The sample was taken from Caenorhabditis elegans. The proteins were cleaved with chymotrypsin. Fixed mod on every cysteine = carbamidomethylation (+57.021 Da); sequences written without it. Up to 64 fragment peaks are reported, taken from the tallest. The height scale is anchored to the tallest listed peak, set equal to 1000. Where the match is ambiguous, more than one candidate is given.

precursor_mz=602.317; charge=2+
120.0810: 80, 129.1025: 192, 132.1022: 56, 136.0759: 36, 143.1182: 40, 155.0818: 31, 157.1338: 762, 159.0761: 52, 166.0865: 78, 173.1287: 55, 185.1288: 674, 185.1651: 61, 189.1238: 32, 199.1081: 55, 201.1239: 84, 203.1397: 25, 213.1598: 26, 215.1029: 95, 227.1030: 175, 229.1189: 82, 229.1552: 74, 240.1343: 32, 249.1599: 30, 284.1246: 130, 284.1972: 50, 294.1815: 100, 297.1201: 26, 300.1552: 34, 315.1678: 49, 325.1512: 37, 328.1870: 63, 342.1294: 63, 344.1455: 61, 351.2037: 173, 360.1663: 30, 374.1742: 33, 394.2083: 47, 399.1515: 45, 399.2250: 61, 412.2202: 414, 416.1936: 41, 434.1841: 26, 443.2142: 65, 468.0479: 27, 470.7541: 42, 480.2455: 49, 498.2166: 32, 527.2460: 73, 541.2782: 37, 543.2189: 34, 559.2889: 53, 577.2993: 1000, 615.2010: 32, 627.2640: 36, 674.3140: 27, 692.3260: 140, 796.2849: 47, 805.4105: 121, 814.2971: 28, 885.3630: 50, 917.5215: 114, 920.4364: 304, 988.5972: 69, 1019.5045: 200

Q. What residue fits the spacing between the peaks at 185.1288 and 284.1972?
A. Difference 99.0684, in line with valine (V) (residue mass 99.0684).

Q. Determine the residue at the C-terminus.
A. F, phenylalanine.

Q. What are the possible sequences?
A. ALVDLDPEGKF (prob. 0.99)

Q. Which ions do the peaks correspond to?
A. 120.08 Imm-F, 157.13 a2, 166.09 y1, 185.13 b2, 185.17 int LV-28, 199.11 int PE-28, 201.12 int DL-28, 213.16 int LV, 215.10 int VD, 227.10 int PE, 229.12 int DL, 284.12 int PEG, 284.20 b3, 294.18 y2, 315.17 int EGK, 328.19 int LVD, 342.13 int DPE, 344.15 int DLD, 351.20 y3, 399.15 int DPEG, 399.23 b4, 412.22 int PEGK, 443.21 int VDLD, 480.25 y4, 559.29 y5-18, 577.30 y5, 674.31 y6-18, 692.33 y6, 805.41 y7, 920.44 y8, 1019.50 y9

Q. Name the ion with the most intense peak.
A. m/z 577.2993 is y5: the last 5 residues (PEGKF), charge 1+.

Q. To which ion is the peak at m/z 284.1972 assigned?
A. m/z 284.1972 is due to b3, that is, the first 3 residues (ALV), charge 1+.

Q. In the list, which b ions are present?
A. b2, b3 and b4.

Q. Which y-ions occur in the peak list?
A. y1, y2, y3, y4, y5, y6, y7, y8 and y9.